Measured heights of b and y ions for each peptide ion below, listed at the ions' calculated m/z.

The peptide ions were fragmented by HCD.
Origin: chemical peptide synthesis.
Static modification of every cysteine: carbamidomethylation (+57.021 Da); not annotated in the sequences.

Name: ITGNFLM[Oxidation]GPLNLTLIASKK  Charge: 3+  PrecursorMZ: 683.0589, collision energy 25
    147.113:8 y1
    215.139:38 b2
    362.240:4 y3
    386.203:7 b4
    433.277:8 y4
    437.292:2 y8 2+
    533.272:10 b5
    546.361:11 y5
    627.893:25 y12 2+
    646.356:8 b6
    659.445:7 y6
    701.410:39 y13 2+
    757.952:45 y14 2+
    760.493:14 y7
    831.487:19 y15 2+
    888.508:12 y16 2+
    917.019:100 y17 2+
    967.543:51 y18 2+
    1174.593:4 b11
    1254.778:4 y12

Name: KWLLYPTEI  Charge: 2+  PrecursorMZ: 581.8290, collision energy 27
    132.102:49 y1
    261.145:9 y2
    428.266:14 b3
    459.245:65 y4
    541.350:30 b4
    622.308:23 y5
    704.413:100 b5
    902.513:34 b7
    1031.556:50 b8

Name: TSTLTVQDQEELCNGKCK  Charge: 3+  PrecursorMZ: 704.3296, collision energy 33
    147.113:37 y1
    189.087:43 b2
    307.143:64 y2
    492.260:34 y4
    504.734:8 y8 2+
    606.303:37 y5
    690.798:45 y11 2+
    754.827:83 y12 2+
    766.333:60 y6
    804.361:75 y13 2+
    854.885:100 y14 2+
    879.418:52 y7
    911.427:32 y15 2+
    961.951:38 y16 2+
    1008.460:48 y8
    1137.503:40 y9
    1265.561:27 y10
    1380.588:29 y11
    1508.647:15 y12

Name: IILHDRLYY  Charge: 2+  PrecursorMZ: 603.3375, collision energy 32
    182.081:16 y1
    227.175:36 b2
    345.145:7 y2
    374.727:7 b6 2+
    431.269:6 b7 2+
    433.711:48 y6 2+
    490.253:35 y7 2+
    512.801:3 b8 2+
    546.795:7 y8 2+
    614.330:12 y4
    729.357:33 y5
    861.531:3 b7
    866.416:73 y6
    979.500:100 y7
    1024.594:4 b8
    1092.584:11 y8